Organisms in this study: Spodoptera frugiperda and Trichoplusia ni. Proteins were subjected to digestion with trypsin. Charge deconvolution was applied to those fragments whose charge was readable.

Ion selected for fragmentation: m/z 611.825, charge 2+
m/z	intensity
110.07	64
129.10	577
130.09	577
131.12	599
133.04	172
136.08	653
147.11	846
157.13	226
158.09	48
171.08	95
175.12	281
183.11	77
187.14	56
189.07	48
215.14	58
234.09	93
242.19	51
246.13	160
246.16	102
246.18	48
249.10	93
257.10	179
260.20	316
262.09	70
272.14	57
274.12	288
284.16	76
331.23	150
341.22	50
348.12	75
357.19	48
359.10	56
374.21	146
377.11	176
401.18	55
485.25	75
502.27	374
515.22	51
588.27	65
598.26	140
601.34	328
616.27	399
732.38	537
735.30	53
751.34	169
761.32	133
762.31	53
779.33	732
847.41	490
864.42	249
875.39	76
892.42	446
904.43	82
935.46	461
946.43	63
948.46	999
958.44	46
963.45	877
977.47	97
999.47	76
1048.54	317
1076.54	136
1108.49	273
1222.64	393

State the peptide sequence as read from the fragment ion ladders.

The precursor sits at m/z 611.825 with charge 2+, so the neutral mass is 1221.635 Da.

y series, read from the C-terminus, starting from water plus a proton (19.018):
y1 147.11: +128.09 = K
y2 260.20: +113.09 = L/I
y3 331.23: +71.03 = A
Spacing between the final y ion and MH+: 891.41 = a stretch that the mass alone does not identify

We read the b series from the N-terminus, starting from a proton (1.007):
b2 272.14: +271.13 = a gap that may be D + R (this step gives no order)
b3 401.18: +129.04 = E
b4 515.22: +114.04 = N
b5 616.27: +101.05 = T
b6 779.33: +163.06 = Y
b7 892.42: +113.09 = L/I
b8 963.45: +71.03 = A
b9 1076.54: +113.09 = L/I
Going from the last b ion to the whole peptide (MH+ minus water): 128.09 = K

The steps fix [271.13]ENTYLALK, where a mass stands for residues that they leave open. I and L are not distinguished.

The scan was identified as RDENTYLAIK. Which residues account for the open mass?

Gap 271.13 -> RD (271.128)
Calculated mass 1221.635 Da; observed 1221.635 Da.

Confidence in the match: confident, 99%
Fragment assignments: y1 = 147.11; y2 = 260.20; y3 = 331.23; b2 = 272.14; b3 = 401.18; b4 = 515.22; b5 = 616.27; b6 = 779.33; b7 = 892.42; b8 = 963.45; b9 = 1076.54; y1-H2O = 129.10; y1-NH3 = 130.09; y2-H2O = 242.19; b5-H2O = 598.26; b6-H2O = 761.32; b6-NH3 = 762.31; b7-NH3 = 875.39; b8-NH3 = 946.43; a5 = 588.27; a6 = 751.34; a7 = 864.42; a8 = 935.46; a9 = 1048.54; prec = 1222.64; immonium Y = 136.08